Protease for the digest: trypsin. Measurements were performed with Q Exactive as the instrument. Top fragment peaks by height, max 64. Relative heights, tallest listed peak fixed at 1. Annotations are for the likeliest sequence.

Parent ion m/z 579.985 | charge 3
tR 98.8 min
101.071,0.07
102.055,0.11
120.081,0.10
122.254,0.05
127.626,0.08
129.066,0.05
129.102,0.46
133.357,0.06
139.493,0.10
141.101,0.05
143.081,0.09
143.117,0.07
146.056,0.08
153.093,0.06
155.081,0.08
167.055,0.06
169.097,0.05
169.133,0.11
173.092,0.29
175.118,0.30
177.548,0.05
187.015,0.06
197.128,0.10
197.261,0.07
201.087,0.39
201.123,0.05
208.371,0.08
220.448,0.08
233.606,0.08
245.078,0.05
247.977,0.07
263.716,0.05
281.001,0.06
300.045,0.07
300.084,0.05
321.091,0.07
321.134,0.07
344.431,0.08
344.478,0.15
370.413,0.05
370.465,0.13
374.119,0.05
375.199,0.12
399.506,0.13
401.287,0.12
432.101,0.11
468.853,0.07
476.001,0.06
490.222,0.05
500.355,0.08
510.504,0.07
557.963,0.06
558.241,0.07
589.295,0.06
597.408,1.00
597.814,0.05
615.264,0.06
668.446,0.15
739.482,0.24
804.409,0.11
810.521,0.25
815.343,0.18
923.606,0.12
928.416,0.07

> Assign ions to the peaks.
* 597.41 = y5
* 201.09 = b2
* 175.12 = y1
* 173.09 = a2
* 810.52 = y8
* 739.48 = y7
* 815.34 = b7
* 668.45 = y6
* 923.61 = y9
* 401.29 = y3
* 102.06 = imm(E)
* 169.13 = int(PV-28)
* 197.13 = int(PV)
* 143.08 = int(AA)
* 500.36 = y4
* 558.24 = b5
* 101.07 = imm(Q)
* 245.08 = int(DE)
* 169.10 = int(AP)
* 374.12 = int(DEE)
* 141.10 = int(AP-28)

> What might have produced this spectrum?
{"AEIDEEQLAAAPVIIR": 0.99}